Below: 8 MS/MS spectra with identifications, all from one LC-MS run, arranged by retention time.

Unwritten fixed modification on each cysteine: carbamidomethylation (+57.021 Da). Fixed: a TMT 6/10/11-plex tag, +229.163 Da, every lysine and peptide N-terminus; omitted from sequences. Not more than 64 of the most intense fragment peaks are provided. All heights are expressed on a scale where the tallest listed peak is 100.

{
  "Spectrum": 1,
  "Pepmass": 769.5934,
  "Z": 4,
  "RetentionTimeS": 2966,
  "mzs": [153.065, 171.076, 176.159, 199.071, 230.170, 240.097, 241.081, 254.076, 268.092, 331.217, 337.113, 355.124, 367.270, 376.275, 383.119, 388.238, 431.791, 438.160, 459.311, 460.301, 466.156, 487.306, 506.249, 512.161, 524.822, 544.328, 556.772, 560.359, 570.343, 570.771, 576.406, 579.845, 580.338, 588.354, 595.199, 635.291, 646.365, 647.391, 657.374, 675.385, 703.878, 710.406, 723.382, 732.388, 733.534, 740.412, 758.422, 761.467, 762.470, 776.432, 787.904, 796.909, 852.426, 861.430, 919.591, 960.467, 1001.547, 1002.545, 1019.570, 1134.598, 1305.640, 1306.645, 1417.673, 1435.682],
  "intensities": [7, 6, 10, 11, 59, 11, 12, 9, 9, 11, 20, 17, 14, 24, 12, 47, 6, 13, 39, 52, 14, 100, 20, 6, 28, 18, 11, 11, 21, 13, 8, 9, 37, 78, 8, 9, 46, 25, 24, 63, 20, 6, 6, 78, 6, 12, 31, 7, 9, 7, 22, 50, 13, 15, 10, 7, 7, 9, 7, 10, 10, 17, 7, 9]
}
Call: TGVTSTS[+79.9663]DS[+79.9663]EEEGDDQEGEKK
Match confidence: 95%
Bonds covered: 16 of 20
Measured neutral mass: 3074.344 Da
Peak annotations: cleaved tag 230.170; b1 331.217; y2++ 367.270; y1 376.275; b2 388.238; y3++ 431.791; a3 459.311; y4++ 460.301; b3 487.306; y5++ 524.822; internal GEK 544.328; a4 560.359; b4-H2O 570.343; y6-H2O++ 579.845; y6-NH3++ 580.338; b4 588.354; y7++ 646.365; a5 647.391; b5-H2O 657.374; b5 675.385; y8++ 703.878; y9-H2O++ 723.382; y9++ 732.388; y2 733.534; b6-H2O 758.422; b6 776.432; y10-H2O++ 787.904; y10++ 796.909; y11-H2O++ 852.426; y11++ 861.430; y4 919.591

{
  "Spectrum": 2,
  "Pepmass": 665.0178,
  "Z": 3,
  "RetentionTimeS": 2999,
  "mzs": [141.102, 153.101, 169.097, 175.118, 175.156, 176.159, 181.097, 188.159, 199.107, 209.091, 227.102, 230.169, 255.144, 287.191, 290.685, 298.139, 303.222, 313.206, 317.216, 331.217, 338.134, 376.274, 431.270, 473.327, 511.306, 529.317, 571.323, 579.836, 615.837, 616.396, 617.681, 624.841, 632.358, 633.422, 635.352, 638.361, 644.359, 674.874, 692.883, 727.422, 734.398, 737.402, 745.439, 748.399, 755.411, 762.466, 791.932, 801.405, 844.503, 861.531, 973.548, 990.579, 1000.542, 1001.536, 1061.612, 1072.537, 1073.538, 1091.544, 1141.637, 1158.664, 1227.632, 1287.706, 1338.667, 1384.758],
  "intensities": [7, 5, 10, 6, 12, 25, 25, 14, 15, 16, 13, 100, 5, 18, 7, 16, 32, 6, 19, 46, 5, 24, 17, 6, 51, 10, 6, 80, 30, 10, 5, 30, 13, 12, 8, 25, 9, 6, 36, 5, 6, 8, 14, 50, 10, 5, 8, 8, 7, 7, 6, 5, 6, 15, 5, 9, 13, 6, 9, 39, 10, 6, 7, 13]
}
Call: TPT[+79.9663]PEPAEVETRK
Match confidence: 98%
Bonds covered: 10 of 12
Measured neutral mass: 1992.032 Da
Peak annotations: internal PA-CO 141.102; internal PA 169.097; internal PE-CO 199.107; internal PE-H2O 209.091; internal PE 227.102; cleaved tag 230.169; internal EPA 298.139; a1 303.222; y3++ 317.216; b1 331.217; y1 376.274; y5++ 431.270; b3-H3PO4 511.306; y8-NH3++ 571.323; y8++ 579.836; y3-NH3 616.396; p-H3PO4+++ 632.358; y3 633.422; y9-H2O++ 635.352; y9++ 644.359; y10++ 692.883; y11-H3PO4++ 734.398; b5-H3PO4 737.402; y4-NH3 745.439; y4 762.466; y5-NH3 844.503; y5 861.531; y6-NH3 973.548; y6 990.579; y7 1061.612; y8-NH3 1141.637; y8 1158.664; y9 1287.706; y10 1384.758

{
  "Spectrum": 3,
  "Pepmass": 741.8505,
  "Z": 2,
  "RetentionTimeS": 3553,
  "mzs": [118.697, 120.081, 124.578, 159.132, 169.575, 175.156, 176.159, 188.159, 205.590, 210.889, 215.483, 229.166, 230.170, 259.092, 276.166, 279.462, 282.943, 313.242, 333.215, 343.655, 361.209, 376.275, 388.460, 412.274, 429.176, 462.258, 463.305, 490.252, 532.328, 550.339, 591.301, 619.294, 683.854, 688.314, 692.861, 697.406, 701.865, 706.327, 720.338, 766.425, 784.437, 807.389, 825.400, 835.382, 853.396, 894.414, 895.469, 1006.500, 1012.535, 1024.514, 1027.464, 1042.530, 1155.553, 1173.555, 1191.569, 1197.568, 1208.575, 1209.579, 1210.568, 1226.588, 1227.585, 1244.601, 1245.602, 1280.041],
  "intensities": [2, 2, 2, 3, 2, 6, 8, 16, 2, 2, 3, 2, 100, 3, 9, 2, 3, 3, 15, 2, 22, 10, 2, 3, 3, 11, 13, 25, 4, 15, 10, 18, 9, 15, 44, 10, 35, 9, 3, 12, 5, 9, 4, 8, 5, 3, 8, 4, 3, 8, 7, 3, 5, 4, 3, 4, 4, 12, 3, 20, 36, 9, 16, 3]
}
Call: MEES[+79.9663]FSSK
Match confidence: 90%
Not ruled out: MEESFS[+79.9663]SK (10%)
The site of the modification is ambiguous.
Bonds covered: 7 of 7
Measured neutral mass: 1481.686 Da
Peak annotations for the leading candidate: F immonium 120.081; cleaved tag 230.170; a1 333.215; b1 361.209; y1 376.275; a2 462.258; y2 463.305; b2 490.252; y3-H2O 532.328; y3 550.339; a3 591.301; b3 619.294; b4-H3PO4 688.314; p-H3PO4++ 692.861; y4 697.406; y5-H3PO4 766.425; b5-H3PO4 835.382; y6-H3PO4 895.469; y7-H3PO4 1024.514

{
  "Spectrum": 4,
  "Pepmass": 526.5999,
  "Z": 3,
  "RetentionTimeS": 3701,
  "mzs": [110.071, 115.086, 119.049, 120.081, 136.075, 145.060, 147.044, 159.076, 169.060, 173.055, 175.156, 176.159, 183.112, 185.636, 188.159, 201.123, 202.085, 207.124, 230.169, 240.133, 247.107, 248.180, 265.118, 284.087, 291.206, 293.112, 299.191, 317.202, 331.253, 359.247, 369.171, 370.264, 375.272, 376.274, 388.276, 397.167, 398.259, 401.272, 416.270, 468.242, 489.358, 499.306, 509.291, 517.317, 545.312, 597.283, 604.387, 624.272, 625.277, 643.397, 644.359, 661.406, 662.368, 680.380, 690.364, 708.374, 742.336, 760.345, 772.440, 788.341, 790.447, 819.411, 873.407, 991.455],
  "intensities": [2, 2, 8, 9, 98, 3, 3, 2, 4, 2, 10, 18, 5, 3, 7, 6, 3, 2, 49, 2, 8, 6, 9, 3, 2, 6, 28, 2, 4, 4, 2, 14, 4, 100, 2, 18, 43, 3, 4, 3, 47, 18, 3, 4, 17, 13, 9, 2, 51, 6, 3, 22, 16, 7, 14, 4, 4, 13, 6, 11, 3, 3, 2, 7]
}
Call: S[+79.9663]VEYEGDLK
Match confidence: 99%
Bonds covered: 7 of 8
Measured neutral mass: 1576.778 Da
Peak annotations: Y immonium 136.075; internal GD-CO 145.060; internal GD 173.055; cleaved tag 230.169; internal EY-CO 265.118; internal EY 293.112; y1-NH3 359.247; a1 369.171; y1 376.274; b1 397.167; b2-H3PO4 398.259; a2 468.242; y2 489.358; a3 597.283; y3 604.387; b3 625.277; y4-H2O 643.397; y4 661.406; b4-H3PO4 690.364; a4 760.345; y5-H2O 772.440; b4 788.341; y5 790.447; b5-H3PO4 819.411; b7-H3PO4 991.455

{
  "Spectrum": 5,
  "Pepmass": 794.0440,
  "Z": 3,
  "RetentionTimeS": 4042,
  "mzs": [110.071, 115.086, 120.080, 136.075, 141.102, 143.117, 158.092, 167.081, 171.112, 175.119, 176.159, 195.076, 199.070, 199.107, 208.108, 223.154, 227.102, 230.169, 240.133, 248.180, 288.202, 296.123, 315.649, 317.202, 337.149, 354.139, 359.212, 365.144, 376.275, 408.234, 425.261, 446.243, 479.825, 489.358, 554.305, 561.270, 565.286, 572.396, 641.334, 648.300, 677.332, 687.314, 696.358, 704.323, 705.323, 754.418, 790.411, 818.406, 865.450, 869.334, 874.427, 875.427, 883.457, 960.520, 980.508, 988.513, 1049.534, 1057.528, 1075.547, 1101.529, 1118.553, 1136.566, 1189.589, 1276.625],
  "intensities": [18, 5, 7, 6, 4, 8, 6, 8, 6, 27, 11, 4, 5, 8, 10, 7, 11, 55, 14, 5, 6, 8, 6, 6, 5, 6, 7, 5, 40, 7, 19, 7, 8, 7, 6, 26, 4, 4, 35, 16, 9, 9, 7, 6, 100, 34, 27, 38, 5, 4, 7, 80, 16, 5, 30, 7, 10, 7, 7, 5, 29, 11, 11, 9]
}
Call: SEDSGIGLSASS[+79.9663]PELSEHLR
Match confidence: 90%
Not ruled out: SEDSGIGLSAS[+79.9663]SPELSEHLR (5%)
The site of the modification is ambiguous.
Bonds covered: 17 of 19
Measured neutral mass: 2379.110 Da
Peak annotations for the leading candidate: H immonium 110.071; internal GI-CO 143.117; y1-NH3 158.092; internal GI 171.112; y1 175.119; internal PE-CO 199.107; internal PE 227.102; cleaved tag 230.169; y2 288.202; b1 317.202; internal SEH 354.139; y3-NH3 408.234; y3 425.261; b2 446.243; y4 554.305; b3 561.270; y5 641.334; b4 648.300; a5 677.332; b5-H2O 687.314; b5 705.323; y6 754.418; a6 790.411; b6 818.406; y7-H2O 865.450; b7 875.427; y7 883.457; a8 960.520; y8 980.508; b8 988.513; y9-H3PO4 1049.534; b9-H2O 1057.528; b9 1075.547; y10-H3PO4 1136.566

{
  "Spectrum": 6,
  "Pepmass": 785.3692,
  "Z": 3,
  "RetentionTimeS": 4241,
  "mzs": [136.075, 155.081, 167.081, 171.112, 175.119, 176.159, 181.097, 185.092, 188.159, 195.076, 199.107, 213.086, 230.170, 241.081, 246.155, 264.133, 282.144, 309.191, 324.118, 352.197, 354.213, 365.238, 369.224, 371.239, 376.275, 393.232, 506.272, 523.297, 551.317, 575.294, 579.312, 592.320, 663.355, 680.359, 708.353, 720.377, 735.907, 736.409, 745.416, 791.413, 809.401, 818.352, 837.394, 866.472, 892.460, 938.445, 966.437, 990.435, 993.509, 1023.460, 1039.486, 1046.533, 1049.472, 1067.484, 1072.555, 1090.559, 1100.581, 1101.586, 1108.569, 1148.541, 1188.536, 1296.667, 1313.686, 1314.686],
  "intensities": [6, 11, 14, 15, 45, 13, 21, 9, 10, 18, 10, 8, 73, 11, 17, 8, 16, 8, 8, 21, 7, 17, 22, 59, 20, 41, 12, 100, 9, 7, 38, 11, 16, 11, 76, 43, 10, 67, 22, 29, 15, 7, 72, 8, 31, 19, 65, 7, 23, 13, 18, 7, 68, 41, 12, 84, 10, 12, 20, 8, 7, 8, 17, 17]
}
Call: YWEEETVPTTAGAS[+79.9663]PGPPR
Match confidence: 99%
Bonds covered: 12 of 18
Measured neutral mass: 2353.086 Da
Peak annotations: Y immonium 136.075; internal PG 155.081; internal PT-CO 171.112; y1 175.119; internal PT-H2O 181.097; internal PT 199.107; cleaved tag 230.170; y3-NH3 352.197; a1 365.238; y3 369.224; b1 393.232; y5-NH3 506.272; y5 523.297; a2 551.317; b2 579.312; y6-H3PO4 592.320; y7-H3PO4 663.355; a3 680.359; b3 708.353; y8-H3PO4 720.377; y9-H3PO4 791.413; a4 809.401; y8 818.352; b4 837.394; y10-H3PO4 892.460; a5 938.445; b5 966.437; y10 990.435; y11-H3PO4 993.509; a6 1039.486; b6-H2O 1049.472; b6 1067.484; y12-H3PO4 1090.559; b7-H2O 1148.541; y12 1188.536

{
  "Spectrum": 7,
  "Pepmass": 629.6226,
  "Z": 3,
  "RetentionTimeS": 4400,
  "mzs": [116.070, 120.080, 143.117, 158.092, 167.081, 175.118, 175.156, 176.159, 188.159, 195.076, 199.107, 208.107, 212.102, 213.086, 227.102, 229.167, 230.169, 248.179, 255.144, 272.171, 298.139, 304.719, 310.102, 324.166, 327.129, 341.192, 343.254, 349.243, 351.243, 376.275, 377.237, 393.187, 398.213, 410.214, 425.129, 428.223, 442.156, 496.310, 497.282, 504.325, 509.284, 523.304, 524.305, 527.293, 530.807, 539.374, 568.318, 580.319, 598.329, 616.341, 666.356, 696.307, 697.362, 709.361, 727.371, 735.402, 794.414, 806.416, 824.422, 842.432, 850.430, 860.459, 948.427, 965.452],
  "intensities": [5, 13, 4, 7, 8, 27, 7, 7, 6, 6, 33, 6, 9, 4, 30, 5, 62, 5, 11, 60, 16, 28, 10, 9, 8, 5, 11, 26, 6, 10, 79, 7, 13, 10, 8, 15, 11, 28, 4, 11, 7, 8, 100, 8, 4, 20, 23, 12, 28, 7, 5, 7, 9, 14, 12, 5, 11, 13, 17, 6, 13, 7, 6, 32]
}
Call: FFPNDDPEAVSS[+79.9663]PR
Match confidence: 95%
Bonds covered: 8 of 13
Measured neutral mass: 1885.846 Da
Peak annotations: F immonium 120.080; y1-NH3 158.092; y1 175.118; internal PE-CO 199.107; internal PN 212.102; internal DP 213.086; internal PE 227.102; cleaved tag 230.169; y2-NH3 255.144; y2 272.171; internal PEA 298.139; internal PND 327.129; y3-H3PO4 341.192; a1 349.243; b1 377.237; y4-H3PO4 428.223; internal PNDD 442.156; a2 496.310; b2 524.305; y5-H3PO4 527.293; y6-H3PO4 598.329; y6 696.307; y7-H3PO4 727.371; b4 735.402; y8-H3PO4 824.422; b5 850.430; b6-NH3 948.427; b6 965.452

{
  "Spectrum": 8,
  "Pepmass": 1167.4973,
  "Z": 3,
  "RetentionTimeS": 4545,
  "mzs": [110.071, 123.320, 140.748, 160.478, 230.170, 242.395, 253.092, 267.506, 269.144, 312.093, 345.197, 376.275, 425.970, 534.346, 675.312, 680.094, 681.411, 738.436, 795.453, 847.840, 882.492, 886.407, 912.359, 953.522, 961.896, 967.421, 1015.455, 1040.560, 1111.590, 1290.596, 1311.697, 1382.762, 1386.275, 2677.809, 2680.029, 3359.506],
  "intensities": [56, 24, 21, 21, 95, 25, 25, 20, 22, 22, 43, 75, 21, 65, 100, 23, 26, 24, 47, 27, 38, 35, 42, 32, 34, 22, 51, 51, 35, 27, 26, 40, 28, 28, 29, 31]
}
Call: DSQDAS[+79.9663]AEQS[+79.9663]DHDDEVASLASASGGFGTK
Match confidence: 95%
Bonds covered: 13 of 28
Measured neutral mass: 3499.470 Da
Peak annotations: H immonium 110.071; cleaved tag 230.170; internal DH 253.092; b1 345.197; y1 376.275; y3 534.346; b4 675.312; y4 681.411; y5 738.436; y6 795.453; y7 882.492; b7-H3PO4 886.407; y8 953.522; b8-H3PO4 1015.455; y9 1040.560; y10 1111.590; y12 1311.697; y13 1382.762

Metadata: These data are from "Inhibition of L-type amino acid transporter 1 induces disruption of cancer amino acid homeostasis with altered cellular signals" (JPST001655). Sample origin: Homo sapiens. Sample conditions: material: biliary tract cancer cells; strain: KKU-055; time: 30 min; extract: Fe(III)-IMAC phosphopeptide enrichment. Digest: trypsin. The experiment used Q Exactive as its mass spectrometer.